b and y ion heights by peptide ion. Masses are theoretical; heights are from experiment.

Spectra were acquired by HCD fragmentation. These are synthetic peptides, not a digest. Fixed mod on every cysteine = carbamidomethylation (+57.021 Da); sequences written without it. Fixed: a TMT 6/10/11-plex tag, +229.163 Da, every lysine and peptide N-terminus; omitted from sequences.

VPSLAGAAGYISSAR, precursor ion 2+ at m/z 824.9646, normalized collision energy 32
175.119: 600 y1;
329.239: 8301 b1;
420.220: 200 y4;
426.291: 100 b2;
513.323: 300 b3;
533.304: 100 y5;
626.407: 400 b4;
660.849: 800 y14++;
697.445: 400 b5;
753.389: 300 y7;
754.466: 100 b6;
895.463: 200 y9;
896.540: 200 b8;
952.485: 1000 y10;
1023.522: 900 y11;
1116.625: 300 b10;
1136.606: 300 y12;
1223.638: 400 y13;
1229.709: 200 b11;
1320.691: 10000 y14;
1474.810: 200 b14

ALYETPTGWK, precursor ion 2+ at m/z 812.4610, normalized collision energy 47
301.207: 10000 b1;
376.276: 2300 y1;
414.291: 5601 b2;
562.355: 600 y2;
577.355: 2400 b3;
619.377: 900 y3;
662.361: 100 y9++;
706.397: 1600 b4;
720.424: 300 y4;
807.445: 300 b5;
817.477: 600 y5;
918.525: 100 y6

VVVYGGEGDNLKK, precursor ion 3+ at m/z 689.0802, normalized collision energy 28
329.239: 9399 b1;
367.270: 700 y2++;
376.276: 4199 y1;
423.812: 1100 y3++;
428.307: 8101 b2;
480.834: 10000 y4++;
527.375: 6201 b3;
538.347: 600 y5++;
566.858: 2600 y6++;
631.379: 600 y7++;
659.890: 1100 y8++;
688.401: 3701 y9++;
690.439: 2200 b4;
733.534: 1500 y2;
747.460: 1100 b5;
769.933: 5400 y10++;
819.467: 3799 y11++;
845.482: 1100 b12++;
869.001: 5298 y12++;
933.524: 1300 b7;
960.661: 1000 y4;
990.546: 300 b8;
1075.688: 200 y5;
1105.573: 2900 b9;
1132.709: 800 y6;
1261.752: 200 y7;
1318.773: 500 y8;
1332.700: 300 b11;
1375.795: 1400 y9;
1538.858: 1000 y10;
1637.926: 200 y11;
1736.995: 200 y12

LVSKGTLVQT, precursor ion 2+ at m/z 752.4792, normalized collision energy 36
120.066: 100 y1;
248.124: 600 y2;
343.254: 3601 b1;
442.323: 1899 b2;
472.321: 800 b5++;
522.845: 6602 b6++;
529.355: 600 b3;
579.387: 10000 b7++;
628.921: 7700 b8++;
692.950: 5000 b9++;
886.613: 300 b4;
975.604: 300 y7;
1044.682: 500 b6;
1062.636: 700 y8;
1157.766: 600 b7;
1161.704: 700 y9;
1256.834: 300 b8